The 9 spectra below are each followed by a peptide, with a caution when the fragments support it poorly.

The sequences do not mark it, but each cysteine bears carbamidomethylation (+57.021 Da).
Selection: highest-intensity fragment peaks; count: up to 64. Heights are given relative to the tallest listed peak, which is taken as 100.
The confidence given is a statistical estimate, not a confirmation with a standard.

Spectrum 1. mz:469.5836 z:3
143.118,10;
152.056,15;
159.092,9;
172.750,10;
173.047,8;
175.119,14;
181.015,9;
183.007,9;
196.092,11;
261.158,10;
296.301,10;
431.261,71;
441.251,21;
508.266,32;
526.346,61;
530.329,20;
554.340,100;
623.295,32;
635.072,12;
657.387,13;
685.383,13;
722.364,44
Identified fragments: b5 = 554.340; a5 = 526.346; y5 = 722.364; y3 = 508.266; y4 = 623.295; b4 = 441.251; y1 = 175.119; b6 = 685.383; a6 = 657.387; imm(W) = 159.092
Possible sequences:
  RIGNLMVDWFR, 99%
Mods: none | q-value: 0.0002 | From protein: Ribosome production factor 2 homolog (Y54E10A.10, Q9N3F0) | Position in protein: 155-165 | Taxon: Caenorhabditis elegans | Residues whose order the peaks leave open: R1-N4, W9-F10

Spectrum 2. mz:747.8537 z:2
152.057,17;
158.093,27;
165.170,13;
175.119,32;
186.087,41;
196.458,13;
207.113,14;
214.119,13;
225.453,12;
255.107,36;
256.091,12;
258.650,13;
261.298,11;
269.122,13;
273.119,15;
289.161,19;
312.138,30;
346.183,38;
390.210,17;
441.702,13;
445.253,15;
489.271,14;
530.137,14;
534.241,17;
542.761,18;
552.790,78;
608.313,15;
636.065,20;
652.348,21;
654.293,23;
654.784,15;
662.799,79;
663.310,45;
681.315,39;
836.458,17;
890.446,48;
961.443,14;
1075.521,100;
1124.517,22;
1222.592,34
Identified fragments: y11 = 1075.521; y8 = 890.446; b2 = 186.087; b3-H2O = 255.107; y12 = 1222.592; y1 = 175.119; a2 = 158.093; b3 = 273.119; b3-NH3 = 256.091
Possible sequences:
  NASFGGAGMLAVEDR, 90%
Mods: none | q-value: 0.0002 | From protein: Ribosomal RNA-processing protein 12-like conserved domain-containing protein (CELE_Y46E12BL.2, Q965N8) | Position in protein: 42-56 | Taxon: Caenorhabditis elegans | Residues whose order the peaks leave open: N1-A2, G5-A7, G8-D14

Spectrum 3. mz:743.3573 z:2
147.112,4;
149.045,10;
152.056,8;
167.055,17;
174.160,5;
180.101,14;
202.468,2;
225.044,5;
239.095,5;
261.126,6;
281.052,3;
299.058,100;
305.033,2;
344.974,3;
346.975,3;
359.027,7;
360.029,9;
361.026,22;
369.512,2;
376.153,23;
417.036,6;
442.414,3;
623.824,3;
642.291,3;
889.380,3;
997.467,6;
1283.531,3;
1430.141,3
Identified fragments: b3 = 376.153; b2 = 261.126; y8 = 997.467; y1 = 147.112; y5 = 642.291
Possible sequences:
  LM(ox)DLVQQAM(ox)NYK, 90%
Mods: oxidation on M2 and oxidation on M9 | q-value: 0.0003 | From protein: Small nuclear ribonucleoprotein associated homolog 13 (snu-13, Q21568) | Position in protein: 22-33 | Taxon: Caenorhabditis elegans | Residues whose order the peaks leave open: L1-M2, V5-Q7, A8-Y11

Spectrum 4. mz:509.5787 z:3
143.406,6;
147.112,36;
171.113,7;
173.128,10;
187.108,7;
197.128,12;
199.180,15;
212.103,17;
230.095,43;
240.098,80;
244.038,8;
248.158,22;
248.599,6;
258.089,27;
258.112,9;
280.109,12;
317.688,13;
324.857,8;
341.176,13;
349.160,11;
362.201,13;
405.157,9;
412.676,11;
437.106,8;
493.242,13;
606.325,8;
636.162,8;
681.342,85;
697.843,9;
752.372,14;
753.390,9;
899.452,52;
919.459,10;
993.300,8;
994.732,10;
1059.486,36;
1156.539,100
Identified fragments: y9 = 1156.539; y5 = 681.342; b2-H2O = 240.098; y7 = 899.452; internal-PC-CO = 230.095; y1 = 147.112; y8 = 1059.486; internal-PC = 258.089; y6 = 752.372; y5²⁺ = 341.176; internal-PHN = 349.160; internal-PCF = 405.157; b2 = 258.112
Possible sequences:
  EQLPCFAPHNWK, 99%
Mods: only the fixed ones | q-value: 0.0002 | From protein: Mediator of RNA polymerase II transcription subunit 12 (dpy-22, Q20497) | Position in protein: 93-104 | Taxon: Caenorhabditis elegans | Residues whose order the peaks leave open: E1-Q2, P8-W11

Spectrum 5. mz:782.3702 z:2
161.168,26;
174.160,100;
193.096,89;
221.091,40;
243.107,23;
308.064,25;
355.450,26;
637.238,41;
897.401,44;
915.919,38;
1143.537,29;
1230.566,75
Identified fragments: a2 = 193.096; y10 = 1230.566; y7 = 897.401; b2 = 221.091
Possible sequences:
  GYLGLYTEENYNK, 90%
Mods: none | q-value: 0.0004 | From protein: Probable calcium-binding mitochondrial carrier K02F3.2 (K02F3.2, Q21153) | Position in protein: 83-95 | Taxon: Caenorhabditis elegans | Residues whose order the peaks leave open: G1-Y2, G4-Y6, T7-K13

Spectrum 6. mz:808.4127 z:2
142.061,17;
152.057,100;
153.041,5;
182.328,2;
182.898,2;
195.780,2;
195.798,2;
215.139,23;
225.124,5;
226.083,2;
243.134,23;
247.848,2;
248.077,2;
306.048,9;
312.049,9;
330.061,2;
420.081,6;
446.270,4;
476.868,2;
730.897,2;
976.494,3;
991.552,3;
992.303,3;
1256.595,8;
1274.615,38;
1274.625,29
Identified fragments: y12 = 1274.625; a2 = 215.139; b2 = 243.134; y12-H2O = 1256.595; b2-H2O = 225.124; y9 = 976.494
Possible sequences:
  EIVPSNTAQAESEIK, 60%

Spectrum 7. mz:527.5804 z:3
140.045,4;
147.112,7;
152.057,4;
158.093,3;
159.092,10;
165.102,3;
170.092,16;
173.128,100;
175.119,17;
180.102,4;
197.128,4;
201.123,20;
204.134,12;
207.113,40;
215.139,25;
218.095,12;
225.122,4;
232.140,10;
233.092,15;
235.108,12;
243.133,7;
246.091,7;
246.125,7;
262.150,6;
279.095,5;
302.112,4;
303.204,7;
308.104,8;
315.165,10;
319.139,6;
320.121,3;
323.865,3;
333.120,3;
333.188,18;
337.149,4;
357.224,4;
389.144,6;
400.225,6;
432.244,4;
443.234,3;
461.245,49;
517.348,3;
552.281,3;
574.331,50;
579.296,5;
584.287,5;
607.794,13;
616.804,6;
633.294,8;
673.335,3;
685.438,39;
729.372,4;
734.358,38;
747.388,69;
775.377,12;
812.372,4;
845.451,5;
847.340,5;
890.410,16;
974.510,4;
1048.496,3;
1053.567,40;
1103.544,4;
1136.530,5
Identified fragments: a2 = 173.128; y7 = 747.388; b2 = 201.123; b3 = 315.165; imm(W) = 159.092; y1 = 147.112; internal-SWD = 389.144; y5 = 579.296; y7-H2O = 729.372; y9 = 1048.496; internal-NMS = 333.120
Possible sequences:
  SINMSWDPATGHHK, 90%
Mods: none | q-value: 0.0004 | From protein: Poly(U)-binding-splicing factor rnp-6 (rnp-6, Q9N3S4) | Position in protein: 130-143 | Taxon: Caenorhabditis elegans | Residues whose order the peaks leave open: S1-I2, M4-S5, W6-D7, P8-A9, T10-H13

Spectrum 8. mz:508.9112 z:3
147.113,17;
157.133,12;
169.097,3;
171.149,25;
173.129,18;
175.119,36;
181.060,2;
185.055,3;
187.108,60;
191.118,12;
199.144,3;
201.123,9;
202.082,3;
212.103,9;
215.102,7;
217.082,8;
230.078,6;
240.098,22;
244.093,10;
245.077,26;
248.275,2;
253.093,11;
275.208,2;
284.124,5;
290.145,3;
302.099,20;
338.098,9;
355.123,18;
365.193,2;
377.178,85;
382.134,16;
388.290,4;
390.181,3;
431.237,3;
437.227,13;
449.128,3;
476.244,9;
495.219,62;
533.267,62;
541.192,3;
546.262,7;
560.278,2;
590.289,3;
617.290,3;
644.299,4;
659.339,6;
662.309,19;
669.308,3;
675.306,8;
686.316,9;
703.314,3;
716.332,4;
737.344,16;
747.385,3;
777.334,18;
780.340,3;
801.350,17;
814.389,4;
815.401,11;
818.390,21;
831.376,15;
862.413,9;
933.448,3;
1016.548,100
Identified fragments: b4 = 495.219; y1 = 147.113; b3 = 382.134; b2 = 253.093; y7 = 862.413; y3 = 388.290; y8 = 933.448; y6 = 747.385; y6-H2O²⁺ = 365.193; y2 = 275.208
Possible sequences:
  HDELPADEDDLKK, 90%
Mods: none | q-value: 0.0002 | From protein: RRM domain-containing protein (rbm-25, H2L2D0) | Position in protein: 149-161 | Taxon: Caenorhabditis elegans | Residues whose order the peaks leave open: H1-D2, E8-D10

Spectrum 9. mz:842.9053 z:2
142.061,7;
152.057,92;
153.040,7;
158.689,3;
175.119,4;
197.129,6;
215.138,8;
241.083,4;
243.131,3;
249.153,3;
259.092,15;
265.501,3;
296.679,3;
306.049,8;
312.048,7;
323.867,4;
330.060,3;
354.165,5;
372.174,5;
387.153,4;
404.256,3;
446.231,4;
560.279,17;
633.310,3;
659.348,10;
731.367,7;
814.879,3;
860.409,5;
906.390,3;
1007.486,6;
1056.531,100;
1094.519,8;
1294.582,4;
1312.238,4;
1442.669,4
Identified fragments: y9 = 1056.531; a2 = 215.138; y6 = 731.367; b3 = 372.174; b3-H2O = 354.165; y7 = 860.409; internal-EEQ = 387.153; y12 = 1442.669; y1 = 175.119; b2 = 243.131
Possible sequences:
  ELEEQPVEQEDALR, 90%
Mods: none | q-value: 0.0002 | Residues whose order the peaks leave open: E1-L2, E4-Q5, P6-V7, Q9-L13

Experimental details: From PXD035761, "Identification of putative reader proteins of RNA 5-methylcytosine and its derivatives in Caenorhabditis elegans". In terms of species, the sample is from Caenorhabditis elegans. Protease used: trypsin. Which instrument? Q Exactive. Peaks come from MaxQuant's processed lists, in which most multiply charged fragments are given as 1+.